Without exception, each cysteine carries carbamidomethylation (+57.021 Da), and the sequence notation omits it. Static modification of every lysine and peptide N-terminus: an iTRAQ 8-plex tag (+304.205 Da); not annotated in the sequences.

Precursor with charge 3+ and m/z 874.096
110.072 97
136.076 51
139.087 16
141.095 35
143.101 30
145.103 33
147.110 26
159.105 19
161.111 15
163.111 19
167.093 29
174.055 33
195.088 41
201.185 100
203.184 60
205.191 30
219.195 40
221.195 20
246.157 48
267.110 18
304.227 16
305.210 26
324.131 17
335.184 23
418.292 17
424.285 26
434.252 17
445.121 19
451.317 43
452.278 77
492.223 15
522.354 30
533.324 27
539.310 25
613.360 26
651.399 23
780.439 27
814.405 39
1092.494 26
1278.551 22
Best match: FSGW(diox)YDADLSPAGHEEAK
Estimated probability: 0.85
Close rivals: none found
Calculated monoisotopic mass: 2619.2703 Da; Intensity explained: 42%; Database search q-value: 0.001; From protein: Phosphoglycerate mutase 1 (Pgam1, P25113); Observed mass: 2619.266 Da; Residues the ladder does not order: G3-W4, Y5-D6, A7-D8, L9-H14
Identified fragments:
110.072 97 imm H
136.076 51 imm Y
139.087 16 unknown
141.095 35 unknown
143.101 30 unknown
145.103 33 unknown
147.110 26 unknown
159.105 19 unknown
161.111 15 unknown
163.111 19 unknown
167.093 29 unknown
174.055 33 unknown
195.088 41 unknown
201.185 100 unknown
203.184 60 unknown
205.191 30 unknown
219.195 40 unknown
221.195 20 unknown
246.157 48 unknown
267.110 18 unknown
304.227 16 unknown
305.210 26 cleaved tag
324.131 17 int(GHE)
335.184 23 unknown
418.292 17 unknown
424.285 26 a1
434.252 17 unknown
445.121 19 unknown
451.317 43 y1
452.278 77 b1
492.223 15 int(PAGHE)
522.354 30 y2
533.324 27 unknown
539.310 25 b2
613.360 26 unknown
651.399 23 y3
780.439 27 y4
814.405 39 b4
1092.494 26 b6
1278.551 22 b8

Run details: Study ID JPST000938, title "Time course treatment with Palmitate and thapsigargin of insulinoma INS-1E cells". Organism of origin: Rattus rattus. Sample details: material: INS-1E insulinoma cells; strain: INS-1E. Proteins were cut into peptides with trypsin. For these measurements the instrument was LTQ Orbitrap Velos and fragmentation was done by HCD.